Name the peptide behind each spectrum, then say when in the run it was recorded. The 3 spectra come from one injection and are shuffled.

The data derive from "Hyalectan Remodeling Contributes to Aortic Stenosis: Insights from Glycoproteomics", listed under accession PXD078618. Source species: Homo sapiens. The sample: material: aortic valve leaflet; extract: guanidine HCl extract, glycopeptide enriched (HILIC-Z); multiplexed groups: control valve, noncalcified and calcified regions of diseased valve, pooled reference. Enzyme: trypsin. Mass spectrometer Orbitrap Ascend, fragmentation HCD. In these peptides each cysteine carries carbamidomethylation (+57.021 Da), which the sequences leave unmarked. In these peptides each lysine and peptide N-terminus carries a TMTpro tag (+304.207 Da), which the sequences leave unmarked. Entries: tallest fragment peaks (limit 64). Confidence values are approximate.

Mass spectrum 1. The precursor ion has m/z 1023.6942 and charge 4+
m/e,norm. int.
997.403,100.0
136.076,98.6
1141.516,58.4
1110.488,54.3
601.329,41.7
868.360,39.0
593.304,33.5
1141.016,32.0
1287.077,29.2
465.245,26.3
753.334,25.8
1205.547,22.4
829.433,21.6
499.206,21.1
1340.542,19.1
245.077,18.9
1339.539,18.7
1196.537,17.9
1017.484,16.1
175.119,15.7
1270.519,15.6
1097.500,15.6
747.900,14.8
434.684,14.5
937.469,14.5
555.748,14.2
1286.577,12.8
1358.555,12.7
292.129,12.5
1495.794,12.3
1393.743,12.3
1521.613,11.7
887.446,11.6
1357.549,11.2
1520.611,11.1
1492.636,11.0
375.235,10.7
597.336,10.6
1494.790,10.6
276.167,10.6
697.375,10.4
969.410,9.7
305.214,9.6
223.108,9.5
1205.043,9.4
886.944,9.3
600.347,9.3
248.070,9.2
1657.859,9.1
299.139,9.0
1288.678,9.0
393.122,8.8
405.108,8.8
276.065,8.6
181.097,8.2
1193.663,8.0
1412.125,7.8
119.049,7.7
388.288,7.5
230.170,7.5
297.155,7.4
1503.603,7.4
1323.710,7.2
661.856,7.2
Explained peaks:
y1: 175.119
y2: 276.167
y3: 375.235
y5: 601.329
y7: 1193.663
y7++: 597.336
y8++: 661.856
y9: 1393.743
y9++: 697.375
y10: 1494.790
y10++: 747.900
y11: 1657.859
y11++: 829.433
y12++: 886.944
y13++: 937.469
y14++: 1017.484
y15++: 1097.500
y16++: 1141.016
y17++: 1205.043
y18++: 1286.577
b1: 465.245
b2: 593.304
b3: 753.334
b4: 868.360
b5: 997.403
b6: 1110.488
b7: 1270.519
b8: 1357.549
b9: 1520.611
y17-NH3++: 1196.537
b8-H2O: 1339.539
a5: 969.410
DE internal: 245.077
CS internal: 248.070
CD internal: 276.065
YQ internal: 292.129
CDE internal: 405.108
imm Y: 136.076
tag ion: 305.214
y12++ M+1: 887.446
y16++ M+1: 1141.516
y17++ M+1: 1205.547
y18++ M+1: 1287.077
b8-H2O M+1: 1340.542
b8 M+1: 1358.555
y10 M+1: 1495.794
b9 M+1: 1521.613
Potential peptides:
1. CQCDELCSYYQSCCTDYTAECKPQ(deam)VTR (probable, 95%)
RT (min): 47.2

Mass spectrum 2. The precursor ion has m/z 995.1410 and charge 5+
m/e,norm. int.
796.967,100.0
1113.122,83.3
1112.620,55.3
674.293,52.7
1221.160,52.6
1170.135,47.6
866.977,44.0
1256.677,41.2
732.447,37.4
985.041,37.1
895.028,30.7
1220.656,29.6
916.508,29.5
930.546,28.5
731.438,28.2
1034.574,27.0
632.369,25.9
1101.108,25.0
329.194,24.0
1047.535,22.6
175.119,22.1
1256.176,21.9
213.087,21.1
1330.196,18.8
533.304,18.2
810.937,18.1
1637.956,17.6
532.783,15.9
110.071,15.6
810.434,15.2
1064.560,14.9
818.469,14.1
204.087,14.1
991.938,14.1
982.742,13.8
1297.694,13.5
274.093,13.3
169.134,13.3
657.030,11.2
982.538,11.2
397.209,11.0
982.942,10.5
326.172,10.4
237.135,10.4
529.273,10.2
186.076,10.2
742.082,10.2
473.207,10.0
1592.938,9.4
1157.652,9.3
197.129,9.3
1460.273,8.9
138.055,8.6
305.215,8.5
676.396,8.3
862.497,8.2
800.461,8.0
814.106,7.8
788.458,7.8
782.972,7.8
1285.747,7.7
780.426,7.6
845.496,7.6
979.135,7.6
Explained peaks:
y1: 175.119
y4: 529.273
y9: 1064.560
y9++: 532.783
y14++: 810.434
y15++: 866.977
y16++: 916.508
y17++: 985.041
y17+++: 657.030
y18++: 1034.574
y20++: 1112.620
y20+++: 742.082
y21++: 1170.135
y21+++: 780.426
y22++: 1220.656
y22+++: 814.106
y23++: 1256.176
b2: 533.304
b3: 632.369
b4: 731.438
b5: 818.469
b8++: 732.447
b9: 1592.938
b9++: 796.967
b10++: 845.496
b11++: 895.028
b12++: 930.546
b15++: 1101.108
b16++: 1157.652
y9-NH3: 1047.535
b5-H2O: 800.461
b9-NH3++: 788.458
PV-CO internal: 169.134
PV internal: 197.129
PD internal: 213.087
VH internal: 237.135
EPV internal: 326.172
EPVA internal: 397.209
PDIM(ox) internal: 473.207
NKE internal: 676.396
imm H: 110.071
tag ion: 305.215
y14++ M+1: 810.937
y20++ M+1: 1113.122
y22++ M+1: 1221.160
y23++ M+1: 1256.677
Potential peptides:
1. NNVVSVNKEPVAEPDIM(ox)ATN(deam)GVVHVITNVLQPPANRPQER (probable, 95%)
RT (min): 61.1

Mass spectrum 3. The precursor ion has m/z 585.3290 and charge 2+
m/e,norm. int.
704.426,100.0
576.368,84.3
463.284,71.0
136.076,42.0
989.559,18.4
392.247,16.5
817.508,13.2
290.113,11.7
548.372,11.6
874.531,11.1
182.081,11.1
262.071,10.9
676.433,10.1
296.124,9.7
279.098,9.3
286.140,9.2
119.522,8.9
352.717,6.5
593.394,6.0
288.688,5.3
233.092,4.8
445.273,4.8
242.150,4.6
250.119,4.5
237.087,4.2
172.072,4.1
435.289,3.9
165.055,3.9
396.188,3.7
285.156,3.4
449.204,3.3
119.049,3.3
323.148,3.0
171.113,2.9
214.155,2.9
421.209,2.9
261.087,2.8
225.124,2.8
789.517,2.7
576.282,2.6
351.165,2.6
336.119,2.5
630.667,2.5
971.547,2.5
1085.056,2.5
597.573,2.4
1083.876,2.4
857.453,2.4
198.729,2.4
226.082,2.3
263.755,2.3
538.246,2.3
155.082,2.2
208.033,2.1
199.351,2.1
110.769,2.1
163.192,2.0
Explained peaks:
y1: 182.081
y2: 296.124
b1: 392.247
b2: 463.284
b3: 576.368
b4: 704.426
b5: 817.508
b6: 874.531
y2-NH3: 279.098
y3-NH3: 336.119
y4-NH3: 449.204
b2-H2O: 445.273
b7-NH3: 971.547
a2: 435.289
a3: 548.372
a4: 676.433
a5: 789.517
LG internal: 171.113
GN internal: 172.072
IQ-CO internal: 214.155
IQ internal: 242.150
LGN internal: 285.156
imm Y: 136.076
Potential peptides:
1. SAIQLGNY (secure, 99%)
RT (min): 54.5